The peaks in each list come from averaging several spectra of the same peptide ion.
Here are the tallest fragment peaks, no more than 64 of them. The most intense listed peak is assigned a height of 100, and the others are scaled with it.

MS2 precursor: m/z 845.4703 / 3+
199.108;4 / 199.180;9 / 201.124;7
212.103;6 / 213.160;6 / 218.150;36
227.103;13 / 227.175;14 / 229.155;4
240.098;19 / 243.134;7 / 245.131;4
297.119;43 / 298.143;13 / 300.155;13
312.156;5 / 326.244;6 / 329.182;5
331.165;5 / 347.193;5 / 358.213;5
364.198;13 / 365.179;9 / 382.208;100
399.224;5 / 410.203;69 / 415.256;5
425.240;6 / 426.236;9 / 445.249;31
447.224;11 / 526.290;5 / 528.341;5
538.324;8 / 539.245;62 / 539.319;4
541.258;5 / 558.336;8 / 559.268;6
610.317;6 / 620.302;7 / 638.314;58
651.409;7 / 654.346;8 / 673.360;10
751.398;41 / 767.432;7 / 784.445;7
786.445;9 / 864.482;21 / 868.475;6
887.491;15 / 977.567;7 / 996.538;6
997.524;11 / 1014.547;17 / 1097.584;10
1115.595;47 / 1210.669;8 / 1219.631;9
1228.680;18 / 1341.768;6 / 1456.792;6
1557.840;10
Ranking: {"Q[-17.0265]QGIEVLLLTDLLTQTLDIPEAK": "99%"}
Molecular formula: C114H192N26O38 | Theoretical neutral mass: 2533.3891 Da | Explained intensity: 80% | Stretches of unproven order: Q1-Q2, Q15-P20, A22-K23
Marked peaks: 218.15 = y2; 347.19 = y3; 1014.55 = y9; 1115.60 = y10; 1228.68 = y11; 1341.77 = y12; 1456.79 = y13; 1557.84 = y14; 240.10 = b2; 297.12 = b3; 410.20 = b4; 539.25 = b5; 638.31 = b6; 751.40 = b7; 864.48 = b8; 977.57 = b9; 201.12 = y2-NH3; 329.18 = y3-H2O; 426.24 = y4-H2O; 539.32 = y5-H2O; 654.35 = y6-H2O; 767.43 = y7-H2O; 868.48 = y8-H2O; 996.54 = y9-H2O; 997.52 = y9-NH3; 1097.58 = y10-H2O; 1210.67 = y11-H2O; 620.30 = b6-H2O; 212.10 = a2; 382.21 = a4; 610.32 = a6; 199.11 = PE-CO internal; 199.18 = LL-CO internal; 213.16 = VL internal; 227.10 = PE internal; 227.18 = LL internal; 243.13 = IE internal; 298.14 = PEA internal; 300.16 = GIE internal; 326.24 = VLL internal; 331.17 = TQT internal; 399.22 = GIEV internal

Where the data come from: Taxonomy: Escherichia coli. Fragmentation type: HCD.